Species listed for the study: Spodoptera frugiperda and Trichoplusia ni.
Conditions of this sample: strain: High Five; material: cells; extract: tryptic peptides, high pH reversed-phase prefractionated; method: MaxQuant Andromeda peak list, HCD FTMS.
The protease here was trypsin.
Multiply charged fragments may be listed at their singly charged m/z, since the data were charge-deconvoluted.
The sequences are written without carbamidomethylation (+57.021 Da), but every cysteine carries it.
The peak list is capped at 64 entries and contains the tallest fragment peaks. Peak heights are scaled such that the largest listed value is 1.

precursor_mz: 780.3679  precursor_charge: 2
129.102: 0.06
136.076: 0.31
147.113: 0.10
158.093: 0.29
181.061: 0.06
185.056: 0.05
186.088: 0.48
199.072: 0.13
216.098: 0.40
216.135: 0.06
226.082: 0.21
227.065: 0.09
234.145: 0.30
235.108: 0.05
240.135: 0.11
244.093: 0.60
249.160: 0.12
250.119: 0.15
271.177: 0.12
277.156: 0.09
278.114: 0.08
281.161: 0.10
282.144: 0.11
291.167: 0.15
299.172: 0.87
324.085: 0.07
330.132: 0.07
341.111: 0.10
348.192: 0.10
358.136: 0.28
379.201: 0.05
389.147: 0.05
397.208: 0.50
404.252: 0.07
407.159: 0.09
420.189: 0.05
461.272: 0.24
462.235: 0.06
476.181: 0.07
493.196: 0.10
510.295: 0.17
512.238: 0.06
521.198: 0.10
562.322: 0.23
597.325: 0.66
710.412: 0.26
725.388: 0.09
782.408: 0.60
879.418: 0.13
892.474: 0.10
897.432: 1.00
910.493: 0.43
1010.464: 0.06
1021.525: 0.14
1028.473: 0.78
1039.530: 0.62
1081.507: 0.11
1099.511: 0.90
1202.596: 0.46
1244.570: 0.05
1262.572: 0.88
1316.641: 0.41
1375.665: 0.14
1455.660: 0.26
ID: NENYEEAISLYSK (prob. 0.99)
Mods: none
Elemental formula: C68H102N16O26
Calculated monoisotopic mass: 1558.7151 Da
Mass error: +3.9 ppm
Explained intensity: 46%
Bond coverage: 10 of 12
Residues whose order the peaks leave open: N1-E2, E6-A7
Peaks accounted for: 147.113 y1; 234.145 y2; 397.208 y3; 510.295 y4; 597.325 y5; 710.412 y6; 910.493 y8; 1039.530 y9; 1202.596 y10; 1316.641 y11; 244.093 b2; 358.136 b3; 521.198 b4; 129.102 y1-H2O; 216.135 y2-H2O; 379.201 y3-H2O; 892.474 y8-H2O; 1021.525 y9-H2O; 226.082 b2-H2O; 227.065 b2-NH3; 341.111 b3-NH3; 216.098 a2; 249.160 int. LY-CO; 250.119 int. NY-CO; 277.156 int. LY; 278.114 int. NY; 330.132 int. EEA; 389.147 int. ENY-H2O; 407.159 int. ENY; 493.196 int. YEEA; 136.076 imm(Y)